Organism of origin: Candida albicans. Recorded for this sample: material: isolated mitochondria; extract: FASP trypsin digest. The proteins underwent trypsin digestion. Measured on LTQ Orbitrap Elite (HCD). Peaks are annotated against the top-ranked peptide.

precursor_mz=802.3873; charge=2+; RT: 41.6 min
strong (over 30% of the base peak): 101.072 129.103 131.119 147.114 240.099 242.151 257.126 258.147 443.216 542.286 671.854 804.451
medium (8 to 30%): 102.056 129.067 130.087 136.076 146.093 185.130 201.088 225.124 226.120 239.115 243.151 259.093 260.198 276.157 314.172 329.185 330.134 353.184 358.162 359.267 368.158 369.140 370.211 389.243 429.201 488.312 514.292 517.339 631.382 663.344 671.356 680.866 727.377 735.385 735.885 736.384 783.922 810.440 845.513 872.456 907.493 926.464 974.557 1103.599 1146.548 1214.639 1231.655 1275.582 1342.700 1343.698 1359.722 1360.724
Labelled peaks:
mz,ion
147.114,y1
926.464,y8
1146.548,y10
1275.582,y11
258.147,b3
329.185,b4
129.103,y1-18
130.087,y1-17
102.056,imm(E)
136.076,imm(Y)
Plausible peptides:
1) SGLAEGYSYTDANKK: 90%
Formula: C69H106N18O26; Intensity explained: 18%; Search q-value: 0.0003; Precursor neutral mass: 1602.760 Da; Order not shown by the fragments: S1-L3, G6-Y7, S8-K14
Probable co-eluting peptide: LQQQEETINKLEK [z=2] - b2 242.151, y2 276.157, b3 370.211, y3 389.243, y4 517.339, y5 631.382, y7 845.513, y8 974.557, y9 1103.599, y10 1231.655, y11 1359.722